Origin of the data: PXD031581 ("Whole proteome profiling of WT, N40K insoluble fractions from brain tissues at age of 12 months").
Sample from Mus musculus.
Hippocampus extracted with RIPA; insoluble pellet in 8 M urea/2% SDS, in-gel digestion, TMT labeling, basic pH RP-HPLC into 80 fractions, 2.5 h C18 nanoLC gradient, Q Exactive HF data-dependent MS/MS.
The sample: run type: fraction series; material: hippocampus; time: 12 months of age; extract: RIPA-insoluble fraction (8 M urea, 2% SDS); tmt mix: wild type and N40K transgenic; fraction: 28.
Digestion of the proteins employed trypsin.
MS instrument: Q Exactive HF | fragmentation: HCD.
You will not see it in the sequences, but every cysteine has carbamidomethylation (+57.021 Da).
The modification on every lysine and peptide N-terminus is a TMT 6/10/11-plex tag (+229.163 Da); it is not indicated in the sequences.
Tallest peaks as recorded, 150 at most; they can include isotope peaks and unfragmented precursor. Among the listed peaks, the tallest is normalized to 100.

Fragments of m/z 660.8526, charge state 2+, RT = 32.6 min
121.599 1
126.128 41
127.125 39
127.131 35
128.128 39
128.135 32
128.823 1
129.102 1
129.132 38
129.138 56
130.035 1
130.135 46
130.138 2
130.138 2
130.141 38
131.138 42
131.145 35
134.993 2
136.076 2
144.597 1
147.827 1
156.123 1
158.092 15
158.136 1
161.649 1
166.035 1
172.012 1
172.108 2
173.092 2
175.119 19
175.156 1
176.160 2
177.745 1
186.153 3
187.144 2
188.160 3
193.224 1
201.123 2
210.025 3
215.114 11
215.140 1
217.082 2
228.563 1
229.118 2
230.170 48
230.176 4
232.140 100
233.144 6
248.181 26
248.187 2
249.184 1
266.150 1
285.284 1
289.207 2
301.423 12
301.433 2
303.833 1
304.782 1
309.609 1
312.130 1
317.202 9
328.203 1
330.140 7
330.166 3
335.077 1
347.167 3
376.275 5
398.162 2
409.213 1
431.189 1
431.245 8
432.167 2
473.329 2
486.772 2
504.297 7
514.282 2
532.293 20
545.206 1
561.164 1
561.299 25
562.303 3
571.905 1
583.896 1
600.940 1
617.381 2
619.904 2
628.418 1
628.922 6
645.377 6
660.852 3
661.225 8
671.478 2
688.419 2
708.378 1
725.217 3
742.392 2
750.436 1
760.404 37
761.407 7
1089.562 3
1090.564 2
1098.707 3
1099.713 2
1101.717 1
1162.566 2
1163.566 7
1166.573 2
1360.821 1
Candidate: SNTLDITDGR
Confidence in the match: secure
Close rivals: none close
Formula: C51[13C]4H94N15[15N]O21
Calculated mass: 1319.6884 Da
Error: +1.7 ppm
Explained intensity: 84%
Cleavages seen: 8 of 9
From protein: FRY like transcription coactivator (Fryl, F8VQ05)
Location: 1958-1967
Measured neutral mass: 1319.691 Da
Peaks accounted for: reporter ion 126.128, reporter ion 127.125, reporter ion 127.131, reporter ion 128.128, reporter ion 128.135, reporter ion 129.132, reporter ion 129.138, reporter ion 130.135, reporter ion 130.138, reporter ion 130.138, reporter ion 130.141, reporter ion 131.138, reporter ion 131.145, y1-NH3 158.092, y1 175.119, internal TL-CO 187.144, internal LD-CO 201.123, y2-NH3 215.114, internal TL 215.140, internal TD 217.082, internal LD 229.118, whole tag 230.170, y2 232.140, y2 isotope 233.144, a1 289.207, b1 317.202, y3-NH3 330.140, internal TLD 330.166, y3 347.167, y4-NH3 431.189, b2 431.245, a3 504.297, b3-H2O 514.282, b3 532.293, y5 561.299, y5 isotope 562.303, a4 617.381, b4 645.377, precursor++ 660.852, b5-H2O 742.392, b5 760.404, b5 isotope 761.407, b8 1089.562, b8 isotope 1090.564